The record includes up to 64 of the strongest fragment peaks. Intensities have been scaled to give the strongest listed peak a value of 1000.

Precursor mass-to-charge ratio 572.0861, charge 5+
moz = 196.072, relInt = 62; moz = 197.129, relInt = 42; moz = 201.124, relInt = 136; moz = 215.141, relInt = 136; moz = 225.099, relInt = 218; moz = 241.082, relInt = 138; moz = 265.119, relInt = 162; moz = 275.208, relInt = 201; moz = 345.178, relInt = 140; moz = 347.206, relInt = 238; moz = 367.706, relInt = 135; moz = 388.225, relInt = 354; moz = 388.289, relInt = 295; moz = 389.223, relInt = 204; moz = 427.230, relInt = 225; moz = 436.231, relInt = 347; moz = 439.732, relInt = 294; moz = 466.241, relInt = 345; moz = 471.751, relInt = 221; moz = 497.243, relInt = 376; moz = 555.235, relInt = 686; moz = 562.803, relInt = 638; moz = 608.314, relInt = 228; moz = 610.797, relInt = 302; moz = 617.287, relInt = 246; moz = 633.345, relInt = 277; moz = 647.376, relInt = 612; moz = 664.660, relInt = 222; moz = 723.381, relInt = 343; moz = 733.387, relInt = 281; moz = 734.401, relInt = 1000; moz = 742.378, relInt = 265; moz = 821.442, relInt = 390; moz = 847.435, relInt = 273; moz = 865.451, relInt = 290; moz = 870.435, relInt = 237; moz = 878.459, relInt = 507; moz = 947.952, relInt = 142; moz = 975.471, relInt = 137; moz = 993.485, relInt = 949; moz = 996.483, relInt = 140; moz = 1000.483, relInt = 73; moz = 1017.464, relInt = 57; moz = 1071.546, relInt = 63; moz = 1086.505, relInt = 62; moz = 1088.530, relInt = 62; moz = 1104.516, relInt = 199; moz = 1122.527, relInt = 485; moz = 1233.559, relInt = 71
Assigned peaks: 275.208: y2, 388.289: y3, 647.376: y6, 734.401: y7, 367.706: y7++, 821.442: y8, 878.459: y9, 439.732: y9++, 993.485: y10, 497.243: y10++, 1122.527: y11, 947.952: y18++, 996.483: y19++, 664.660: y19+++, 608.314: b6, 865.451: b9, 975.471: y10-H2O, 1104.516: y11-H2O, 1233.559: y12-NH3, 617.287: y12-NH3++, 847.435: b9-H2O, 201.124: internal-LS, 225.099: internal-SH, 427.230: internal-PSNK, 436.231: internal-HQLG, 466.241: internal-LSHQ
Peptide candidates: {"AALSHQLGSPSNKDSLQEN[Deamidated]GSSSGDLKK": "90%"}
PTMs: deamidation on N19
Precursor mass error: +1.5 ppm
Explained intensity: 63%
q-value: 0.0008
Taxon: Mus musculus
Precursor neutral mass: 2855.394 Da
Order taken from the database: A1-Q6, L7-S9, S11-Q17, S23-D25

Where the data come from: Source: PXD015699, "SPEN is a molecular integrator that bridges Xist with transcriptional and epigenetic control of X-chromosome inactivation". Source organism: Mus musculus. Recorded for this sample: material: nuclear extract; extract: GFP-trap immunoprecipitate. Digest: trypsin. Acquired on Q Exactive HF-X with HCD.